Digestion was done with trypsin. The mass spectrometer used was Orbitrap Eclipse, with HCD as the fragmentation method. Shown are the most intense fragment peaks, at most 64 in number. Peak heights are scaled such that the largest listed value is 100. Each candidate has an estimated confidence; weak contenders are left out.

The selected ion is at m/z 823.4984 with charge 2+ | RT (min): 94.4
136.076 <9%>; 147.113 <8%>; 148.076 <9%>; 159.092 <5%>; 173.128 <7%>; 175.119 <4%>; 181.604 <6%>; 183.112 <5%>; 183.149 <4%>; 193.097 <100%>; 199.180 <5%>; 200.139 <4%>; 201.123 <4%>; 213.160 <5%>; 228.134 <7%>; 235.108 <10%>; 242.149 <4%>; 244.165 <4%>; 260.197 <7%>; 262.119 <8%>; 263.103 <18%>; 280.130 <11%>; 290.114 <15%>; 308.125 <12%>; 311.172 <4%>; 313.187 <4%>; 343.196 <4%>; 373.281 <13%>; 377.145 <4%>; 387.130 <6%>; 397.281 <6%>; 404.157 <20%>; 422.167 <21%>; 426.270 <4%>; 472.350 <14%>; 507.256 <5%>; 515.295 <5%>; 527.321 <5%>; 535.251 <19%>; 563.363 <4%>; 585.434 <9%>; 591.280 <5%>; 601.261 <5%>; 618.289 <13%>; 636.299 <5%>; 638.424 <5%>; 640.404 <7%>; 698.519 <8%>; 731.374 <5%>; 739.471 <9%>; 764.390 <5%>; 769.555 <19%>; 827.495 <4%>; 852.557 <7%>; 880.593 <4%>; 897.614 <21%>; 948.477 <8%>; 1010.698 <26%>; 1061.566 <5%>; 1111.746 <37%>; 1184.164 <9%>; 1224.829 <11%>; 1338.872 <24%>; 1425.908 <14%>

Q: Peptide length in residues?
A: Residues: 14.

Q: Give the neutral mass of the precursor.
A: 1644.982 Da, found by subtracting 1.00728 from the m/z and multiplying the difference by 2.

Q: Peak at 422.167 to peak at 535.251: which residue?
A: The spacing of 113.084 matches leucine or isoleucine (L/I), whose residue mass is 113.084.

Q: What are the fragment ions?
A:
147.11 y1 +K
260.20 y2 +L
373.28 y3 +L
472.35 y4 +V
585.43 y5 +L
698.52 y6 +L
769.56 y7 +A
897.61 y8 +Q
1010.70 y9 +L
1111.75 y10 +T
1224.83 y11 +L
1338.87 y12 +N
1425.91 y13 +S
308.13 b2 +(cam)-YS
422.17 b3 +N
535.25 b4 +L
636.30 b5 +T
948.48 b8 +LQA
1061.57 b9 +L
880.59 y8-NH3
290.11 b2-H2O
404.16 b3-H2O
618.29 b5-H2O
731.37 b6-H2O
193.10 a1
280.13 a2
507.26 a4
200.14 internal NL-CO
213.16 internal LV
228.13 internal NL
242.15 internal LQ
313.19 internal LQA
343.20 internal TLQ
397.28 internal ALLV
426.27 internal LQAL
136.08 immonium Y

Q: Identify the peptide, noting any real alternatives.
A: (cam)-YSNLTLQALLVLLK
Est. probability: 85%

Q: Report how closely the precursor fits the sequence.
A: Theory gives m/z 823.4980; the error is then +0.5 ppm.

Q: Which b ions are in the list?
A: b2, b3, b4, b5, b8 and b9.

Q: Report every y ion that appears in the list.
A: y1, y2, y3, y4, y5, y6, y7, y8, y9, y10, y11, y12 and y13.